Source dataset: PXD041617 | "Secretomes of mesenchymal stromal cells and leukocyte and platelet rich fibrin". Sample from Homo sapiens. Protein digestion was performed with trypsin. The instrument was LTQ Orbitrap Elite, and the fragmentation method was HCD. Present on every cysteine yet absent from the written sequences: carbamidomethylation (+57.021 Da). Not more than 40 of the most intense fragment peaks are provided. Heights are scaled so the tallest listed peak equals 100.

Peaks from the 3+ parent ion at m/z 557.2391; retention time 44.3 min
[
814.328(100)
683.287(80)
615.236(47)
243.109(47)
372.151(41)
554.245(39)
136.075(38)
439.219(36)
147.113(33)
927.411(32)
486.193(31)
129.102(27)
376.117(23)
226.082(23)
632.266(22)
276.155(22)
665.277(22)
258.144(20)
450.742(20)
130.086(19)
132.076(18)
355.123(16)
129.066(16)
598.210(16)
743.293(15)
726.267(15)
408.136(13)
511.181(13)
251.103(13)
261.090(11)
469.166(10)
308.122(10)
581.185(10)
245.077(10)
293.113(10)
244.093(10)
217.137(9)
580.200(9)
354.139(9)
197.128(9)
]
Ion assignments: 147.113 y1 +K | 276.155 y2 +E | 439.219 y3 +Y | 554.245 y4 +D | 683.287 y5 +E | 814.328 y6 +M | 927.411 y7 +L | 243.109 b2 +NQ | 372.151 b3 +E | 486.193 b4 +N | 615.236 b5 +E | 743.293 b6 +Q | 129.102 y1-H2O | 130.086 y1-NH3 | 258.144 y2-H2O | 665.277 y5-H2O | 226.082 b2-NH3 | 354.139 b3-H2O | 355.123 b3-NH3 | 469.166 b4-NH3 | 598.210 b5-NH3 | 726.267 b6-NH3 | 244.093 internal EN | 245.077 internal ED | 261.090 internal ME | 293.113 internal YE | 376.117 internal MED | 408.136 internal EDY | 136.075 immonium Y
ID: NQENEQLMEDYEK (confidence 99%)
Modified residues: none
Chemical formula: C68H104N18O29S
Theoretical neutral mass: 1668.6937 Da
Error: +1.0 ppm
Bond coverage: 11 of 12
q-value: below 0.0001
Source protein: Alpha-actinin-1 (ACTN1, P12814)
Position in protein: 269-281